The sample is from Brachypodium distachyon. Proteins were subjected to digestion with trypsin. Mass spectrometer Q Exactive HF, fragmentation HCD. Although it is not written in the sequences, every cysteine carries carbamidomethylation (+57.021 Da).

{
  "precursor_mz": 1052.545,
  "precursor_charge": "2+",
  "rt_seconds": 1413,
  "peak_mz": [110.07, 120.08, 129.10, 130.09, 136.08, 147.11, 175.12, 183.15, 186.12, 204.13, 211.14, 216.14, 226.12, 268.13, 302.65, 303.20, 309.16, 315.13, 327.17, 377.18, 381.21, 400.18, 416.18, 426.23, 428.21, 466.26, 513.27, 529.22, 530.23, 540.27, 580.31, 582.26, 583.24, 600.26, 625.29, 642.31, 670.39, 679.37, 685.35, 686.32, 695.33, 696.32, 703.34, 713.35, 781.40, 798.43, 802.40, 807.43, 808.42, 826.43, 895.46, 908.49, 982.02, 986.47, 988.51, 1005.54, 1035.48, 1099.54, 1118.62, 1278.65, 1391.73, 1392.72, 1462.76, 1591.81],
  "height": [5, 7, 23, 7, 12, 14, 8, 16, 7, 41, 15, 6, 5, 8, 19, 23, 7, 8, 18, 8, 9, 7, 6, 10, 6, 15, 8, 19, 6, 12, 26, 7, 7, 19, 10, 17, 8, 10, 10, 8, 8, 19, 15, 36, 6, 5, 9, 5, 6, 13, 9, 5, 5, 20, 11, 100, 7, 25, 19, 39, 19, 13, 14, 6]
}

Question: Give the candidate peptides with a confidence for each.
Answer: LPSTNEAICIPTQVNYVGK (prob. 0.99)

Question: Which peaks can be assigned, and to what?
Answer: 147.11 [y(1)], 204.13 [y(2)], 303.20 [y(3)], 466.26 [y(4)], 580.31 [y(5)], 679.37 [y(6)], 807.43 [y(7)], 908.49 [y(8)], 1005.54 [y(9)], 1118.62 [y(10)], 1278.65 [y(11)], 1391.73 [y(12)], 1462.76 [y(13)], 1591.81 [y(14)], 211.14 [b(2)], 513.27 [b(5)], 642.31 [b(6)], 713.35 [b(7)], 826.43 [b(8)], 986.47 [b(9)], 1099.54 [b(10)], 129.10 [y(1)-H2O], 130.09 [y(1)-NH3], 186.12 [y(2)-H2O], 988.51 [y(9)-NH3], 381.21 [b(4)-H2O], 625.29 [b(6)-NH3], 695.33 [b(7)-H2O], 696.32 [b(7)-NH3], 808.42 [b(8)-H2O], 183.15 [a(2)], 685.35 [a(7)], 798.43 [a(8)], 309.16 [internal-PTQ-H2O], 315.13 [internal-NEA], 327.17 [internal-PTQ], 377.18 [internal-VNY], 400.18 [internal-PSTN], 416.18 [internal-TNEA], 426.23 [internal-PTQV], 428.21 [internal-NEAI], 529.22 [internal-PSTNE], 540.27 [internal-PTQVN], 600.26 [internal-PSTNEA], 703.34 [internal-PTQVNY], 136.08 [Imm-Y]

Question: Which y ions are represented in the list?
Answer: y1, y2, y3, y4, y5, y6, y7, y8, y9, y10, y11, y12, y13 and y14.

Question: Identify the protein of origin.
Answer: Peptidase M16C associated domain-containing protein (LOC100836872, I1IEX5), residues 886 to 904.

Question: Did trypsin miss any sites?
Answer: Missed sites: 0.

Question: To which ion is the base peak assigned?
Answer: It is y(9) at m/z 1005.54: the last 9 residues (PTQVNYVGK), charge 1+.